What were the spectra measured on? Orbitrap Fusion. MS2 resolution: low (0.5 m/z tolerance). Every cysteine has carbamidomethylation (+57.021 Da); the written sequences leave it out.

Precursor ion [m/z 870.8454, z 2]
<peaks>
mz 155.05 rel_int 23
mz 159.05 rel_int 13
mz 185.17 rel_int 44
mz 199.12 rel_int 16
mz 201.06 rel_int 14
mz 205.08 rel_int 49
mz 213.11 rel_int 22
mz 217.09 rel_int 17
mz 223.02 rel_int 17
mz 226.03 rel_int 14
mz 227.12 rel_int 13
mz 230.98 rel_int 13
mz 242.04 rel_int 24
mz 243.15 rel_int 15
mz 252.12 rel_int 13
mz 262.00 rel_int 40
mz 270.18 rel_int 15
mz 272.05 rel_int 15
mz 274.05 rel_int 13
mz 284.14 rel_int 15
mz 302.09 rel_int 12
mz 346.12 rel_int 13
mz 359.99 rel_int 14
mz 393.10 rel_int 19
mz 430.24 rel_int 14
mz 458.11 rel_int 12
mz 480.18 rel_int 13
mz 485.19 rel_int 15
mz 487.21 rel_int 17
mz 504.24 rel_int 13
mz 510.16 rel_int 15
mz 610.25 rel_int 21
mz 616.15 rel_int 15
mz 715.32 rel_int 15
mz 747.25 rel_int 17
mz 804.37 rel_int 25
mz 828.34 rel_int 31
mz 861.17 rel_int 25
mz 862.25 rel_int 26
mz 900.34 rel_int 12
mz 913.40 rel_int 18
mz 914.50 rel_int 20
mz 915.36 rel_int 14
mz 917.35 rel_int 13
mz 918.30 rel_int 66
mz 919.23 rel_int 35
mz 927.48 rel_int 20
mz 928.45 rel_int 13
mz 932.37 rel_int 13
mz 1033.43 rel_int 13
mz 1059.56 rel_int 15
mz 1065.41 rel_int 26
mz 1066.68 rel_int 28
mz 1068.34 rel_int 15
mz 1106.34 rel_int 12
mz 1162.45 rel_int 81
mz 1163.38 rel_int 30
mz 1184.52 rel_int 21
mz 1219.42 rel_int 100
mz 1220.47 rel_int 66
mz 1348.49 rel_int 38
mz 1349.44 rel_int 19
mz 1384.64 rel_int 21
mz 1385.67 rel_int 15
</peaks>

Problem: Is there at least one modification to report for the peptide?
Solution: Yes. Modification(s): oxidation on M1 and a heavy SILAC label on R17.

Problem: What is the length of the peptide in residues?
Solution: It contains 17 residues.

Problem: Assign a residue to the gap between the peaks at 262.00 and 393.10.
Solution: Gap of 131.10 observed, consistent with residue mass 131.04 for methionine (M).

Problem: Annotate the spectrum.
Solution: y1 = 185.17, b2 = 205.08, y2 = 242.04, b3 = 262.00, b4 = 393.10, y4 = 487.21, y12++ = 610.25, y5 = 616.15, y6 = 747.25, y7 = 804.37, y8 = 861.17, y9-H2O = 900.34, y9 = 918.30, y9 isotope = 919.23, y10 = 1065.41, y11 = 1162.45, y11 isotope = 1163.38, y12 = 1219.42, y12 isotope = 1220.47, y13 = 1348.49, y13 isotope = 1349.44

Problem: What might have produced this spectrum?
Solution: {"M(ox)GGMEGPFGGGMENMGR(+10)": "98%"}

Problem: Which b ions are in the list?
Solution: b2, b3 and b4.

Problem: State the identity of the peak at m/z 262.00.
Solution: m/z 262.00 represents b3, namely the first 3 residues (MGG), charge 1+.

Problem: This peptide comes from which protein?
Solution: Heterogeneous nuclear ribonucleoprotein M (HNRNPM, P52272), residues 346 to 362.